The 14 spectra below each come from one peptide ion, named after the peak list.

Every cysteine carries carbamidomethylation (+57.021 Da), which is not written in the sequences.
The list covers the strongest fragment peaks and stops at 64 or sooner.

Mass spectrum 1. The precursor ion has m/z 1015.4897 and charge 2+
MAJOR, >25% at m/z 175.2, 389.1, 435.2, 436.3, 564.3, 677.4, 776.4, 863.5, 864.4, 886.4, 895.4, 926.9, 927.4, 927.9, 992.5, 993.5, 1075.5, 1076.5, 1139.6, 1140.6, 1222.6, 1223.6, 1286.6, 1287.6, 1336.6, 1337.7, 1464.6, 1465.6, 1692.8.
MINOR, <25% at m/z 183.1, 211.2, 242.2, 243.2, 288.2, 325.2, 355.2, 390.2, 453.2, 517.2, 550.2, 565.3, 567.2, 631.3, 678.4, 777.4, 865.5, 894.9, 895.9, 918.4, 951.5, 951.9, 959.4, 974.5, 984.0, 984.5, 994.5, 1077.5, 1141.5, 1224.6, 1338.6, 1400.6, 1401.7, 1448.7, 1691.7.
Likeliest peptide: IPSGM[Oxidation]QNFM[Oxidation]ESVLEFIR [0.99]
Mods: oxidation on M5 and oxidation on M9; Matched intensity: 42%; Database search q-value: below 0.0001; Taxon: Trichodesmium erythraeum
Fragment assignments:
y1 175.2
y2 288.2
y3 435.2
y4 564.3
y5 677.4
y6 776.4
y7 863.5
y8 992.5
y9 1139.6
y10 1286.6
y11 1400.6
y16 2+ 959.4
b2 211.2
b4 355.2
y8-H2O 974.5
b13-H2O 1448.7
a2 183.1
y3 isotope 436.3
y4 isotope 565.3
y5 isotope 678.4
y7 isotope 864.4
y8 isotope 993.5
y9 isotope 1140.6
y11 isotope 1401.7

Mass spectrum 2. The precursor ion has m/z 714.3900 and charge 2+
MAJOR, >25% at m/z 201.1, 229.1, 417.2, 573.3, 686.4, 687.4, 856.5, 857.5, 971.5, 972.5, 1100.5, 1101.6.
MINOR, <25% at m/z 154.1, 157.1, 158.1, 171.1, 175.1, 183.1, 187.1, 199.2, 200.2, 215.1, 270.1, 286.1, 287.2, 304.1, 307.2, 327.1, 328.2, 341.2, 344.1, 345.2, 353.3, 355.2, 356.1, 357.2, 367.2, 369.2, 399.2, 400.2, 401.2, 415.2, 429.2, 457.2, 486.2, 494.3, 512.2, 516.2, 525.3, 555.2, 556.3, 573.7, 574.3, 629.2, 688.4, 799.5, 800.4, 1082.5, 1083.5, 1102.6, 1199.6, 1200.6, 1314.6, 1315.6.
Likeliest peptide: LDVEDGILGVLER [0.99]
Mods: none; Matched intensity: 78%; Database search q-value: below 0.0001; Taxon: Trichodesmium erythraeum
Fragment assignments:
y1 175.1
y2 304.1
y3 417.2
y4 516.2
y5 573.3
y6 686.4
y7 799.5
y8 856.5
y9 971.5
y9 2+ 486.2
y10 1100.5
y11 1199.6
y12 1314.6
b2 229.1
b3 328.2
b4 457.2
b6 629.2
y1-H2O 157.1
y2-H2O 286.1
y3-H2O 399.2
y10-H2O 1082.5
a2 201.1
a4 429.2
y3-NH3 or y7 2+ 400.2
y5-H2O or b5-NH3 555.2
y6 isotope 687.4
y7 isotope 800.4
y8 isotope 857.5
y9 isotope 972.5
y10 isotope 1101.6
y11 isotope 1200.6
y12 isotope 1315.6

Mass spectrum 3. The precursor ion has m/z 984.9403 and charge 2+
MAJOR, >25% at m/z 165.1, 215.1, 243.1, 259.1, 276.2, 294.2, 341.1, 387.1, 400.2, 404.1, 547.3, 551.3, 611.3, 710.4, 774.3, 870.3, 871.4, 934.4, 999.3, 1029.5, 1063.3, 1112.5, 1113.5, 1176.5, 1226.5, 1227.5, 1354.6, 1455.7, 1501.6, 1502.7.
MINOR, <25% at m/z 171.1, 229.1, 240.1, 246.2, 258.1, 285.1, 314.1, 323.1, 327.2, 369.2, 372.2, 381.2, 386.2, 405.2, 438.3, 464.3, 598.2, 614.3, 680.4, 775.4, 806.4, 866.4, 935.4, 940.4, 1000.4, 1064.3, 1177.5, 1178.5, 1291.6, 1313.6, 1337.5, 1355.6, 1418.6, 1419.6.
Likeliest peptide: FQQFQNLECYFAM[Oxidation]AR [0.99]
Mods: oxidation on M13; Matched intensity: 33%; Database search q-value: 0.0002; Taxon: Trichodesmium erythraeum
Fragment assignments:
y2 246.2
y4 464.3
y5 611.3
y6 774.3
y7 934.4
y8 1063.3
y9 1176.5
y11 1418.6
b2 276.2
b3 404.1
b4 551.3
y2-NH3 229.1
b2-H2O 258.1
b2-NH3 259.1
b3-H2O 386.2
b3-NH3 387.1
b3 isotope 405.2
y7 isotope 935.4
y8 isotope 1064.3
y11 isotope 1419.6

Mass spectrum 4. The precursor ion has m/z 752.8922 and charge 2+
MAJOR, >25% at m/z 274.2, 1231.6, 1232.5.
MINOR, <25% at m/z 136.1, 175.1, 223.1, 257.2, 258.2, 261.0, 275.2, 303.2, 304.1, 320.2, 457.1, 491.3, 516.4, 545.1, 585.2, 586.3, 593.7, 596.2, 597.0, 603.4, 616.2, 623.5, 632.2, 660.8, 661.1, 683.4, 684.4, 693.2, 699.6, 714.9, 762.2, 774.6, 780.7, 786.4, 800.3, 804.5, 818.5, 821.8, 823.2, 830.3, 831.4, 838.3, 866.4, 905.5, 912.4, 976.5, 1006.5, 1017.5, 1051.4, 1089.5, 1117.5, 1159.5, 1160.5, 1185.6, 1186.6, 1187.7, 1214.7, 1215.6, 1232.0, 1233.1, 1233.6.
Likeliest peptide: YRPAGEETVLDVR [0.98]
Mods: none; Matched intensity: 35%; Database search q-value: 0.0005; Taxon: Trichodesmium erythraeum
Fragment assignments:
y1 175.1
y2 274.2
y9 1017.5
y11 1185.6
b2 320.2
b11 1231.6
y2-NH3 257.2
b2-NH3 303.2
b7-NH3 786.4

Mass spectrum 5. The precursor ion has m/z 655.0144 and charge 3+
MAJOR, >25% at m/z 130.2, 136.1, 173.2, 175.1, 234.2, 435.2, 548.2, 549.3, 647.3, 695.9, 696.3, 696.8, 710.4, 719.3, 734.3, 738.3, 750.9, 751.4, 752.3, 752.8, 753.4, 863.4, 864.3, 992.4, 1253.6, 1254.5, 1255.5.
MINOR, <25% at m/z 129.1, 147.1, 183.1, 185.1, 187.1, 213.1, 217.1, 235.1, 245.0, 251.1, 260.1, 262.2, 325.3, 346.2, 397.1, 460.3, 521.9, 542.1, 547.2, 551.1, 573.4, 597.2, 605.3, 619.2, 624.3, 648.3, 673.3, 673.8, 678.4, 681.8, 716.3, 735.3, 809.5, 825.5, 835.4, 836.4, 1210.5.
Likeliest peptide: RYDIVSEEFNHLLLSK [0.99]
Mods: none; Matched intensity: 43%; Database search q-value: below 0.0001; Taxon: Trichodesmium erythraeum
Fragment assignments:
y1 147.1
y2 234.2
y4 460.3
y5 573.4
y6 710.4
y9 2+ 551.1
b3 435.2
b4 548.2
b5 647.3
b6 734.3
b7 863.4
b8 992.4
b10 1253.6
b11 2+ 696.3
b12 2+ 752.8
y2-NH3 217.1
b6-H2O 716.3
a7 835.4
a1 or y1-H2O 129.1
Imm-Y 136.1
b4 isotope 549.3
b5 isotope 648.3

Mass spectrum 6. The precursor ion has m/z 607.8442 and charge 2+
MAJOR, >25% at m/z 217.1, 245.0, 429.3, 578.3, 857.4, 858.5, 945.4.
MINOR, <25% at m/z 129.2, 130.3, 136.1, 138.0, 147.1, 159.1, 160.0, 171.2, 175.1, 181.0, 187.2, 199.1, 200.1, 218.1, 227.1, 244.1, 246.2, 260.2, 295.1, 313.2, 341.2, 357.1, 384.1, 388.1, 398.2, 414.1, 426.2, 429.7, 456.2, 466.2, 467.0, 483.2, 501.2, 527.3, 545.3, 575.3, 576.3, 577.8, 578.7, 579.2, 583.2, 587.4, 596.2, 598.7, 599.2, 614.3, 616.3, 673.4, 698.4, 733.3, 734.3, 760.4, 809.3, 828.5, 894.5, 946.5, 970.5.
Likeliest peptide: MIIPSQISTPK [0.99]
Mods: none; Matched intensity: 38%; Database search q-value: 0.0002; Taxon: Trichodesmium erythraeum
Fragment assignments:
y1 147.1
y2 244.1
y5 545.3
y6 673.4
y7 760.4
y8 857.4
y8 2+ 429.3
y9 970.5
b2 245.0
y5-H2O 527.3
a2 217.1
b2-H2O or y2-NH3 227.1
prec-H2O 2+ 598.7
y8 isotope 858.5

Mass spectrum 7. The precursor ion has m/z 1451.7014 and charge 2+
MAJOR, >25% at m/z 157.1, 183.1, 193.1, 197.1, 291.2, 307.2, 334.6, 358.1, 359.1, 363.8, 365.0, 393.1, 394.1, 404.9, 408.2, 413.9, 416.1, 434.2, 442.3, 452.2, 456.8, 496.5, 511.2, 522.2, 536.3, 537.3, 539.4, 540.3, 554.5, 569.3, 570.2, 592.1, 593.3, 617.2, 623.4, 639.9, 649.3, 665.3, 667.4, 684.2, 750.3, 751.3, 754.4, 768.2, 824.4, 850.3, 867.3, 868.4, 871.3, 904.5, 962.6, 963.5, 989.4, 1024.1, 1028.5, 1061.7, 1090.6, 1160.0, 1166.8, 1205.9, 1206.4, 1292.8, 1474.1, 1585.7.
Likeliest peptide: NDYYQVTGNYVPVIADGGLITGGDICK [0.90]
Mods: only the fixed ones; Matched intensity: 18%; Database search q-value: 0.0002; Taxon: Trichodesmium erythraeum
Fragment assignments:
y2 307.2
y5 592.1
y6 649.3
y7 750.3
y11 1090.6
y16 1585.7
b3 393.1
b5 684.2
y7 isotope 751.3

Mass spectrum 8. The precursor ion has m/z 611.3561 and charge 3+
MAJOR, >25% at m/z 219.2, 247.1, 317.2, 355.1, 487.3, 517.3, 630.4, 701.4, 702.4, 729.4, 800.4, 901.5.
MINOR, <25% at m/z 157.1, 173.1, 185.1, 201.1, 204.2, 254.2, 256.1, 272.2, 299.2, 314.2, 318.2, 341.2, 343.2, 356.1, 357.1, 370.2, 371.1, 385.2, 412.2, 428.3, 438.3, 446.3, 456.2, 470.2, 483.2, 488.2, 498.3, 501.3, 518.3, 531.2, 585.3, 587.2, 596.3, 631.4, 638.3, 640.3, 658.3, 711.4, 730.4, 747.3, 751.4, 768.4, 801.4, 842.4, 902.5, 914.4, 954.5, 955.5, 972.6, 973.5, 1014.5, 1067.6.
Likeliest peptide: VFLGTGTAIATVAIAELGK [0.99]
Mods: none; Matched intensity: 61%; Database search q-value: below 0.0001; Taxon: Trichodesmium erythraeum
Fragment assignments:
y2 204.2
y3 317.2
y4 446.3
y5 517.3
y6 630.4
y7 701.4
y8 800.4
y9 901.5
y10 972.6
y10 2+ 487.3
b2 247.1
b8 747.3
y3-H2O 299.2
y4-H2O 428.3
b5-NH3 501.3
b8-H2O 729.4
b9-H2O 842.4
b11-H2O 1014.5
a2 219.2
y6 isotope 631.4
y7 isotope 702.4
b8-H2O isotope 730.4
y8 isotope 801.4
y9 isotope 902.5
y10 isotope 973.5

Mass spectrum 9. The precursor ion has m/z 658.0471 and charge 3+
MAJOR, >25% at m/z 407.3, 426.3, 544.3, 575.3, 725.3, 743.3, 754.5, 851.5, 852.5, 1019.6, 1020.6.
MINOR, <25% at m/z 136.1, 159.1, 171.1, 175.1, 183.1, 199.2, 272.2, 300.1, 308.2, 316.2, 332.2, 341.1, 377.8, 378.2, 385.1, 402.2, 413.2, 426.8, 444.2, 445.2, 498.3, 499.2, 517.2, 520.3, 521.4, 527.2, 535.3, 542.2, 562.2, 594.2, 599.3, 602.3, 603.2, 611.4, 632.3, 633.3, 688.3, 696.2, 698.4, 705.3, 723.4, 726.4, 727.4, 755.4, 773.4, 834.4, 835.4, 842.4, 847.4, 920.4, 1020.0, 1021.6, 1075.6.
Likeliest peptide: IIWESNPIPAPPIVINAK [0.99]
Mods: none; Matched intensity: 45%; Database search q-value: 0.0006; Taxon: Trichodesmium erythraeum
Fragment assignments:
y3 332.2
y4 445.2
y5 544.3
y7 754.5
y7 2+ 377.8
y8 851.5
y8 2+ 426.3
y10 1019.6
b3 413.2
b4 542.2
b6 743.3
y8-NH3 834.4
b6-H2O 725.3
a2 199.2
Imm-W 159.1
y7 isotope 755.4
y8 isotope 852.5

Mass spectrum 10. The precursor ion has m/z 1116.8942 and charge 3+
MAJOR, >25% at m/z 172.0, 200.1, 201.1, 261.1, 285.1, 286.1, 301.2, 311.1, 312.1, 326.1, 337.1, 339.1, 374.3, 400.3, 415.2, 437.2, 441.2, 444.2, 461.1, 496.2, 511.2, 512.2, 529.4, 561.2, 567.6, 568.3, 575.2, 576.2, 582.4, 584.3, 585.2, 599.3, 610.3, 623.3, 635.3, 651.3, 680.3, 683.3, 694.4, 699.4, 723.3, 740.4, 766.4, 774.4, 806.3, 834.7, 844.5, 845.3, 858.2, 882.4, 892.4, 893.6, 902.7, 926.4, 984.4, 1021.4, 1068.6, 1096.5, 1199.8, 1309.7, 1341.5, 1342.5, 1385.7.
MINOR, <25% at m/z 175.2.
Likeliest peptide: VTQAEVGNIFFVEQPQLNQSYIQM[Oxidation]GHLGGK [0.90]
Mods: oxidation on M24; Matched intensity: 21%; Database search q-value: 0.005; Taxon: Trichodesmium erythraeum
Fragment assignments:
y3 261.1
y4 374.3
y5 511.2
y6 568.3
y15 2+ 845.3
b4 400.3
b5 529.4
b3-H2O 311.1
b6-H2O 610.3
a3 301.2

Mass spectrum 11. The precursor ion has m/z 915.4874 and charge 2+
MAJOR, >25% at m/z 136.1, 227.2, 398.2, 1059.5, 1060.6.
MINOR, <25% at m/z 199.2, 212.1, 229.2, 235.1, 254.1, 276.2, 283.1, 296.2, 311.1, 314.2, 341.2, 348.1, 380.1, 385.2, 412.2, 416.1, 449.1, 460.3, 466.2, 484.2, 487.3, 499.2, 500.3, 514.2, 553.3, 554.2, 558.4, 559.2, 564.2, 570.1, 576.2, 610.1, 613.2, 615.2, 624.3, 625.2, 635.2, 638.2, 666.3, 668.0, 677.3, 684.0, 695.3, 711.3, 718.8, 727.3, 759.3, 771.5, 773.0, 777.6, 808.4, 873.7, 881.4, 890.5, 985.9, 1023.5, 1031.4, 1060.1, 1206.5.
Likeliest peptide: ILSFYFPGTEVQTLSK [0.90]
Mods: none; Matched intensity: 27%; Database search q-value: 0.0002; Taxon: Trichodesmium erythraeum
Fragment assignments:
y5 576.2
y10 1059.5
y11 1206.5
b2 227.2
b3 314.2
b5 624.3
b3-H2O 296.2
a2 199.2
Imm-Y 136.1

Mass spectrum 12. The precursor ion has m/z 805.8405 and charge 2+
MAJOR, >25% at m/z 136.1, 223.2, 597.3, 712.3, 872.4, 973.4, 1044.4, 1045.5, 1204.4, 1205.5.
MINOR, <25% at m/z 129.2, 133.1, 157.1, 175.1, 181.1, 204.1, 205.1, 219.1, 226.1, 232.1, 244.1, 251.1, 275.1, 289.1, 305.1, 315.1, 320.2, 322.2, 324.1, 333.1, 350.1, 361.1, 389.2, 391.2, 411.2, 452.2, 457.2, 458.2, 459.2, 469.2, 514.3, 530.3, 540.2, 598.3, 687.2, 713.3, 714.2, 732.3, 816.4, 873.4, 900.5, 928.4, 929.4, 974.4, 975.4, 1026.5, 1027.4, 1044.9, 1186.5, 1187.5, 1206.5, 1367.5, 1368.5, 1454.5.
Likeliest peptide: GVSYCATCDGAFFR [0.99]
Mods: only the fixed ones; Matched intensity: 65%; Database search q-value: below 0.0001; Taxon: Trichodesmium erythraeum
Fragment assignments:
y1 175.1
y2 322.2
y3 469.2
y4 540.2
y5 597.3
y6 712.3
y7 872.4
y8 973.4
y9 1044.4
y10 1204.4
y11 1367.5
y12 1454.5
b2 157.1
b3 244.1
y2-NH3 305.1
y3-NH3 452.2
y9-H2O 1026.5
y10-H2O 1186.5
b3-H2O 226.1
b4-H2O 389.2
Imm-Y 136.1
y5 isotope 598.3
y6 isotope 713.3
y7 isotope 873.4
y8 isotope 974.4
y10 isotope 1205.5
y11 isotope 1368.5

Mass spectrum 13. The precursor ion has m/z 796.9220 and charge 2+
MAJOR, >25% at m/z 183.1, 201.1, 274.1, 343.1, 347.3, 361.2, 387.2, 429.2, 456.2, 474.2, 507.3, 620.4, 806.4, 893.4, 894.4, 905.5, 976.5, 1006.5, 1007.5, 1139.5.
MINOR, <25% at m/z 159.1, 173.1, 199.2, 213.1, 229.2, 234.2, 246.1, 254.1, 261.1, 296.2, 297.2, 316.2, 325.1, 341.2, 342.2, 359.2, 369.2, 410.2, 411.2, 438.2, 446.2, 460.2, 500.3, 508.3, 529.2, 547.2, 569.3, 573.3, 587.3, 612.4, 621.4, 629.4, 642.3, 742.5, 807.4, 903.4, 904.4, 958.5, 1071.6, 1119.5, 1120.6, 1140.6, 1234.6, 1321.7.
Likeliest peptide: ISASDILSWICLSK [0.99]
Mods: only the fixed ones; Matched intensity: 55%; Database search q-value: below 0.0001; Taxon: Trichodesmium erythraeum
Fragment assignments:
y2 234.2
y3 347.3
y4 507.3
y5 620.4
y6 806.4
y7 893.4
y8 1006.5
y9 1119.5
y10 1234.6
y11 1321.7
b2 201.1
b4 359.2
b5 474.2
b6 587.3
b2-H2O 183.1
b3-H2O 254.1
b4-H2O 341.2
b5-H2O 456.2
b6-H2O 569.3
a2 173.1
a5 446.2
Imm-W 159.1
y4 isotope 508.3
y5 isotope 621.4
y6 isotope 807.4
y7 isotope 894.4
y8 isotope 1007.5

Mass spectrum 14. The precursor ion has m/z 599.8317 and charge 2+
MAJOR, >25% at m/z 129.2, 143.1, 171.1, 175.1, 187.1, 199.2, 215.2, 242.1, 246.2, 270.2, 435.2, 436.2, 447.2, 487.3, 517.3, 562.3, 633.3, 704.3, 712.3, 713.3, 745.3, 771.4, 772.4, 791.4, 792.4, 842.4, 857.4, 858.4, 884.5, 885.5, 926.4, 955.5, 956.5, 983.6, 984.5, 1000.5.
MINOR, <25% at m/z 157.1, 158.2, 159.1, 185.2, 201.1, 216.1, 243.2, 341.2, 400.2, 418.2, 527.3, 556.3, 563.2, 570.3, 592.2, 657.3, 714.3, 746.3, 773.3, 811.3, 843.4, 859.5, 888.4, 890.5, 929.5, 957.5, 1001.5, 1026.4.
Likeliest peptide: VVAALGNSPGWK [0.90]
Mods: none; Matched intensity: 27%; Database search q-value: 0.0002; Taxon: Trichodesmium erythraeum
Fragment assignments:
y4 487.3
y7 745.3
y8 858.4
y9 929.5
y10 1000.5
b2 199.2
b3 270.2
b4 341.2
b8 712.3
y1-H2O 129.2
y5-H2O 556.3
a2 171.1
a3 242.1
b8 isotope 713.3
y7 isotope 746.3
y8 isotope 859.5
y10 isotope 1001.5

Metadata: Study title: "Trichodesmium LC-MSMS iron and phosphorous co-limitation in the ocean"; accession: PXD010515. The material is from Trichodesmium erythraeum IMS101. Recorded for this sample: strain: IMS101. Proteins were cut into peptides with trypsin. The instrument used was Orbitrap Fusion. Fragment tolerance: 0.5 m/z.